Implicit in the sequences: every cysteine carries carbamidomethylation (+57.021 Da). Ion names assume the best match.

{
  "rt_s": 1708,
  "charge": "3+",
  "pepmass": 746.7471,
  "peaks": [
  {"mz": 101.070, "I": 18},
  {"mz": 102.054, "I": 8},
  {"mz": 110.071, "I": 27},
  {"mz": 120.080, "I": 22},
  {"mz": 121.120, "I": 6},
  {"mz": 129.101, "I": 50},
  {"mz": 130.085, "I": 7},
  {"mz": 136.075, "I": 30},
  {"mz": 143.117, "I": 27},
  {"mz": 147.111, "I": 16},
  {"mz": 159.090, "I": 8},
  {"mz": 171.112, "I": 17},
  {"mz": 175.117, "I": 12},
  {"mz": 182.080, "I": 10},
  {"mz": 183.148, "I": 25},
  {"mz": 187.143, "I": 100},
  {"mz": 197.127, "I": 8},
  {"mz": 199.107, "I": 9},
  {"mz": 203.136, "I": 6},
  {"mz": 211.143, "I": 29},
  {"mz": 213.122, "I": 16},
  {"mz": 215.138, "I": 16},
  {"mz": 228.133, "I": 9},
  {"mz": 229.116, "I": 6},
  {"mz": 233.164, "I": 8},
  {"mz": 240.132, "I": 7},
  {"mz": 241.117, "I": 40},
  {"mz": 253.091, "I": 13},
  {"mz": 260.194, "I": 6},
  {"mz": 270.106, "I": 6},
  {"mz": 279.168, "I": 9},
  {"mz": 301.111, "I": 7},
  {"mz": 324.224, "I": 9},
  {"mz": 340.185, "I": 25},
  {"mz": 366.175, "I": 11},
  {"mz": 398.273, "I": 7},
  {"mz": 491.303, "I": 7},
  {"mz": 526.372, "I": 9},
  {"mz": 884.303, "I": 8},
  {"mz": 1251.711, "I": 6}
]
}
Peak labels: 203.136: y2 +LA, 398.273: b4, 526.372: b5 +K, 1251.711: b12, 102.054: immonium E
Rank 1: KGVLKPGDTLIEPTSGNTGLGLA (prob. 0.60) / something unlisted (prob. 0.40)

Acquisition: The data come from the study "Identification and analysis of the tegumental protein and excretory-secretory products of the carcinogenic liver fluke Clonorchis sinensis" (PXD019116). The study's record names Rattus norvegicus and Clonorchis sinensis. Recorded for this sample: time: adult stage. The proteins underwent trypsin digestion. The instrument was LTQ Orbitrap Elite.